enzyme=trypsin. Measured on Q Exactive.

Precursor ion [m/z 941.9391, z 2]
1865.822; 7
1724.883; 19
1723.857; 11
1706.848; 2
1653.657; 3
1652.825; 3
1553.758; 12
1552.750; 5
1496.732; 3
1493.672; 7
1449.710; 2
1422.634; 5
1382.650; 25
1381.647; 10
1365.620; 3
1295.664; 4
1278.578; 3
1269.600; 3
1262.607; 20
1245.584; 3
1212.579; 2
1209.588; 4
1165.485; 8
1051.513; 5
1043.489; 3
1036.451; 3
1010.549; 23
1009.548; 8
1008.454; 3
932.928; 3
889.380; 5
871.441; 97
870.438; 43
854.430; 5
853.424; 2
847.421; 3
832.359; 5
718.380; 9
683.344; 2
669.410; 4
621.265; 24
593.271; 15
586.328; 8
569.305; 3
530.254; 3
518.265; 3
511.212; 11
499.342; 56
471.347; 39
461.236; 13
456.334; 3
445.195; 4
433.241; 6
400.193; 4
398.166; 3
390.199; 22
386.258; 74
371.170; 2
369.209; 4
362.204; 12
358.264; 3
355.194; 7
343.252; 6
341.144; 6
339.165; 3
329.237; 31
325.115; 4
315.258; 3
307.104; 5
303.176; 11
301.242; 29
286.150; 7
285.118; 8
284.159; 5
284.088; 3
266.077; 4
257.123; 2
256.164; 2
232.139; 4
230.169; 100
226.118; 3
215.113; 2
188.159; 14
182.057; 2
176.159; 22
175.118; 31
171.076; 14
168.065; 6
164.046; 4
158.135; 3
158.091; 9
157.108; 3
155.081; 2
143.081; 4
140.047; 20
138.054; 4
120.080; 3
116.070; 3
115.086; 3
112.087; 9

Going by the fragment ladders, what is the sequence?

Precursor (2+) at m/z 941.9391: neutral mass 1881.864 Da.

y ladder (C-terminus first), start = water + proton (19.018):
y1 175.118: +156.100 = R
y2 303.176: +128.058 = Q
y4 518.265: +215.089 = possibly N + T, or Q + S (order not shown)
y6 718.380: +200.115 = possibly L/I + S, or T + V (order not shown)
y7 847.421: +129.041 = E
y9 1051.513: +204.092 = possibly F + G (order not shown)
y11 1262.607: +211.094 = possibly N + P (order not shown)
y12 1422.634: +160.027 = C(+57.02)
y13 1493.672: +71.038 = A
MH+ minus the last y ion: 389.20 = C(+57.02) with the terminal +229.16

b-ion series, N-terminus onward, starting at 1.007 (a proton):
b1 390.199: +389.192 = C(+57.02) with the terminal +229.16
b2 461.236: +71.037 = A
b3 621.265: +160.029 = C(+57.02)
b5 832.359: +211.094 = possibly N + P (order not shown)
b6 889.380: +57.021 = G
b7 1036.451: +147.071 = F
b8 1165.485: +129.034 = E
b9 1278.578: +113.093 = L/I

The complement of y 518.265 lies 87.04 from b 1278.578: S

These steps get as far as (+229.16)-C(+57.02)AC(+57.02){211.094}GFELS{215.089}QR, leaving the gaps open. L = Leu or Ile.

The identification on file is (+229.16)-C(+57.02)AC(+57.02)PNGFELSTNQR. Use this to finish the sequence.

PN accounts for the 211.094 gap (calc. 211.096).
TN accounts for the 215.089 gap (calc. 215.091).
Peptide mass: 1881.866 Da (calculated).

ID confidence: 0.99
Peak annotations: 175.118 y1 | 303.176 y2 | 518.265 y4 | 718.380 y6 | 847.421 y7 | 1051.513 y9 | 1262.607 y11 | 1422.634 y12 | 1493.672 y13 | 390.199 b1 | 461.236 b2 | 621.265 b3 | 832.359 b5 | 889.380 b6 | 1036.451 b7 | 1165.485 b8 | 1278.578 b9 | 157.108 y1-H2O | 158.091 y1-NH3 | 286.150 y2-NH3 | 400.193 y3-NH3 | 1245.584 y11-NH3 | 362.204 a1 | 433.241 a2 | 593.271 a3 | 1008.454 a7 | 932.928 precursor-H2O^2 | 112.087 R-NH3 immonium | 120.080 F immonium | 230.169 tag ion